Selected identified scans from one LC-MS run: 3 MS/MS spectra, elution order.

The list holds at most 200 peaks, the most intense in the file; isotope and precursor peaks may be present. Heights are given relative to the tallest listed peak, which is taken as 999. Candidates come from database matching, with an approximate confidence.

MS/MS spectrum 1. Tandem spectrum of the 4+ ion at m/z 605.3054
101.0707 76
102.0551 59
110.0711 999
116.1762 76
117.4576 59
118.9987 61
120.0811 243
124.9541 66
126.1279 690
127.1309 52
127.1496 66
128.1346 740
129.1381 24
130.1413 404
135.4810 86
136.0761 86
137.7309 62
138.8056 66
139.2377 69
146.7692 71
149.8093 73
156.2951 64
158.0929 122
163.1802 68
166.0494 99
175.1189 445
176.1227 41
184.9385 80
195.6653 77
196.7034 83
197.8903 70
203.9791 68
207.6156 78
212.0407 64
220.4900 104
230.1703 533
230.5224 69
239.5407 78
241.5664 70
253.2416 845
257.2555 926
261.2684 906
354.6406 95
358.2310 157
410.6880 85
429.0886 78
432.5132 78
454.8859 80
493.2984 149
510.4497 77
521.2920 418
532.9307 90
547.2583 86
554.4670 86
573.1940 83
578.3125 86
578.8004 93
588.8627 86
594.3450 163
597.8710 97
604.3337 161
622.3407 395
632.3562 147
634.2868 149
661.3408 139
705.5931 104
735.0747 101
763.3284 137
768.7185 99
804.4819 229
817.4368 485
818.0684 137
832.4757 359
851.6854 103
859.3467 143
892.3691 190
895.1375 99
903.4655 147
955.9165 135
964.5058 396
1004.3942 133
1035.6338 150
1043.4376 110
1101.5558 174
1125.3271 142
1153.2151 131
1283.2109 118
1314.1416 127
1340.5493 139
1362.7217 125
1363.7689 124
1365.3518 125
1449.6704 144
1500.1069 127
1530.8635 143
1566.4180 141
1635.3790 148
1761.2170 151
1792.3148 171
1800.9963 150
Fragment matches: 175.1189 y1 +R, 632.3562 y5, 817.4368 y7 +GQ, 964.5058 y8 +F, 1101.5558 y9 +H, 1449.6704 y12 +TSC[+57.0215], 358.2310 b2 +[+229.1629]-AG, 521.2920 b3 +Y, 622.3407 b4 +T, 832.4757 b6 +PL, 158.0929 y1-NH3, 493.2984 a3, 594.3450 a4, 804.4819 a6, 101.0707 imm Q, 110.0711 imm H, 120.0811 imm F, 136.0761 imm Y, 230.1703 intact tag, 126.1279 tag reporter, 127.1309 tag reporter, 128.1346 tag reporter, 129.1381 tag reporter, 130.1413 tag reporter, 176.1227 y1 13C
Match: [+229.1629]-AGYTPLHTSC[+57.0215]HFGQINMVR (almost certain, 99%)
Molecular formula: C103[13C]4H165N30[15N]O29S2 | Error: -0.4 ppm | Intensity explained: 43% | Cleavages seen: 10 of 18 | Protein: Ankyrin (MGAL_10B052103, A0A8B6H9A3) | Stretches of unproven order: A1-G2, P5-L6, T8-C10, G13-Q14, I15-V18
Probably co-isolated: [+229.1629]-DSDSEEEIREAFR/3 at m/z 604.63, with 547.2583 b3, 634.2868 b4, 763.3284 b5, 892.3691 b6

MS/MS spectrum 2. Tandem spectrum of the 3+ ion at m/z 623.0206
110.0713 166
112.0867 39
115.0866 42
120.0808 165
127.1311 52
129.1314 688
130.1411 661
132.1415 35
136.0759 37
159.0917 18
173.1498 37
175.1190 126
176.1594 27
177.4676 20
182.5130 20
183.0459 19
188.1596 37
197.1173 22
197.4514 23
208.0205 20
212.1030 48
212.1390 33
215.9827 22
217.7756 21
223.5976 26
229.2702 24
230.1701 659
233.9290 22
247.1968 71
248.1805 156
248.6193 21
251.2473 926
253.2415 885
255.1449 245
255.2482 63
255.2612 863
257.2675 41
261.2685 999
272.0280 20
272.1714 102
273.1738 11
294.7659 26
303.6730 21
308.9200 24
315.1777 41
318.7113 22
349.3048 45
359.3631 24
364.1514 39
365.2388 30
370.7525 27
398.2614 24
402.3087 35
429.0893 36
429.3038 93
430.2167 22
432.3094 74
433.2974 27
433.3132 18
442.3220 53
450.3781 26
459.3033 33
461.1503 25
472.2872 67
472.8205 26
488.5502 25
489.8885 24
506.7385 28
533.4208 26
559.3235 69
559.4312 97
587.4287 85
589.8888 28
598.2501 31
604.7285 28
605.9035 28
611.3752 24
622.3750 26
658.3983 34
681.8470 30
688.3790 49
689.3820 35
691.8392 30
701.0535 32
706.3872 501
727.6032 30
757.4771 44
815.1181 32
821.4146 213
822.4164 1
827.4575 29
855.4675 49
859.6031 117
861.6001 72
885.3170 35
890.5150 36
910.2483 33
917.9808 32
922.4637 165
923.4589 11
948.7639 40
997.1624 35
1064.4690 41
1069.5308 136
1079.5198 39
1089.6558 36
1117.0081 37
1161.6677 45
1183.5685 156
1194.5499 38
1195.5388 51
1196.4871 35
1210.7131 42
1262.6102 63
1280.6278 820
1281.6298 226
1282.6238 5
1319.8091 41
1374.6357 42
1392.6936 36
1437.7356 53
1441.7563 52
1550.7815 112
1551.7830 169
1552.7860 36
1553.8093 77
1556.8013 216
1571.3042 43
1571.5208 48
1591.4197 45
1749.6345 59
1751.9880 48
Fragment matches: 175.1190 y1 +R, 272.1714 y2 +P, 472.2872 y4 +SL, 559.3235 y5 +S, 706.3872 y6 +F, 821.4146 y7 +D, 922.4637 y8 +T, 1069.5308 y9 +F, 1183.5685 y10 +N, 1280.6278 y11 +P, 587.4287 b1 +[+229.1629]-K[+229.1629], 1161.6677 b6, 255.1449 y2-NH3, 688.3790 y6-H2O, 1262.6102 y11-H2O, 559.4312 a1, 364.1514 internal FTD, 112.0867 imm R-NH3, 120.0808 imm F, 230.1701 intact tag, 127.1311 tag reporter, 129.1314 tag reporter, 130.1411 tag reporter, 273.1738 y2 13C, 689.3820 y6-H2O 13C, 822.4164 y7 13C, 923.4589 y8 13C, 1281.6298 y11 13C, 1282.6238 y11 13C2
Match: [+229.1629]-K[+229.1629]PNFTDFSSLPR (almost certain, 99%)
Molecular formula: C80[13C]8H137N19[15N]2O23 | Error: -0.3 ppm | Intensity explained: 41% | Cleavages seen: 10 of 11 | Protein: Uncharacterized protein (MGAL_10B053203, A0A8B6FKL3) | Stretches of unproven order: S9-L10

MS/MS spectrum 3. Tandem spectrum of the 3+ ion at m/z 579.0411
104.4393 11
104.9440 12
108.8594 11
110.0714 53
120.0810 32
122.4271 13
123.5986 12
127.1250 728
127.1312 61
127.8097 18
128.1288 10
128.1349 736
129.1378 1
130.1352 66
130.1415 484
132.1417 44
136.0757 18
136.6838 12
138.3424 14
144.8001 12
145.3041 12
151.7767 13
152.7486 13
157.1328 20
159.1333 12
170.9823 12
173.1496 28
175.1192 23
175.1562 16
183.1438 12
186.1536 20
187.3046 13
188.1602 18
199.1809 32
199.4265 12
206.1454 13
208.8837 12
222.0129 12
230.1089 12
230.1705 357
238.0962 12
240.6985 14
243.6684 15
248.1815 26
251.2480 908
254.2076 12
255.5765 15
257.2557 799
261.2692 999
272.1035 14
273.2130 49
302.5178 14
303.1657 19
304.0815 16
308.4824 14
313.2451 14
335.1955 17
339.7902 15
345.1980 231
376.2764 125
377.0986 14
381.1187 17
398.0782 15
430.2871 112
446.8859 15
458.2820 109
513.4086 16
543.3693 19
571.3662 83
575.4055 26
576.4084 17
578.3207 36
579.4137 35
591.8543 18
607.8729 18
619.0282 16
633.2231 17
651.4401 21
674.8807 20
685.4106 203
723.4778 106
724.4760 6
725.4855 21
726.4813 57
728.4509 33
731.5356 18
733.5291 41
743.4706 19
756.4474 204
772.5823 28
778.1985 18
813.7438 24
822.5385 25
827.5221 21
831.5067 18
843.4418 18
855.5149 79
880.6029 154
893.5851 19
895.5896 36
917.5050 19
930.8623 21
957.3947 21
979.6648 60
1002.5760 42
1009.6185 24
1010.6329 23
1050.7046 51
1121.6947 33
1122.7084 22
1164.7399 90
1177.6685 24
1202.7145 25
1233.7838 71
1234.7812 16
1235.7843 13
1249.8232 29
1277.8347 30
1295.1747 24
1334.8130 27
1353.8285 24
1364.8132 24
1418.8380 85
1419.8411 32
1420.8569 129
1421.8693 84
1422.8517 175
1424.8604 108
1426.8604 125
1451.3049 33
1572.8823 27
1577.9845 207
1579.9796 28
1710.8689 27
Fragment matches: 376.2764 y1 +K[+229.1629], 733.5291 y2 +K[+229.1629], 880.6029 y3 +F, 979.6648 y4 +V, 1050.7046 y5 +A, 1277.8347 y7 +LN, 345.1980 b1 +[+229.1629]-D, 458.2820 b2 +I, 571.3662 b3 +L, 685.4106 b4 +N, 756.4474 b5 +A, 855.5149 b6 +V, 1002.5760 b7 +F, 430.2871 a2, 543.3693 a3, 728.4509 a5, 827.5221 a6, 120.0810 imm F, 230.1705 intact tag, 127.1250 tag reporter, 127.1312 tag reporter, 128.1288 tag reporter, 128.1349 tag reporter, 129.1378 tag reporter, 130.1352 tag reporter, 130.1415 tag reporter
Match: [+229.1629]-DILNAVFK[+229.1629]K[+229.1629] (almost certain, 99%)
Molecular formula: C73[13C]12H142N15[15N]3O19 | Error: +0.1 ppm | Intensity explained: 41% | Cleavages seen: 8 of 8 | Protein: non-specific serine/threonine protein kinase (MGAL_10B068449, A0A8B6CMY8) | Stretches of unproven order: none

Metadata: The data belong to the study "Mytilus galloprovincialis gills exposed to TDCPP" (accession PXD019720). Species of origin: Mytilus galloprovincialis. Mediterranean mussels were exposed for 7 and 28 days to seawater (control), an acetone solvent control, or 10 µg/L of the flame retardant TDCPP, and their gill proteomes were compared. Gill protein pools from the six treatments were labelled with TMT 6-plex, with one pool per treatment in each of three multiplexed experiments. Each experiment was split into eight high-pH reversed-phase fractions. The sample: run type: fraction series; material: gills; mixed conditions: control, solvent control (acetone) and TDCPP 10 µg/L at 7 and 28 days; extract: high pH reversed-phase peptide fraction; fraction: fraction 8. enzyme=trypsin. The spectra were recorded on LTQ Orbitrap Elite.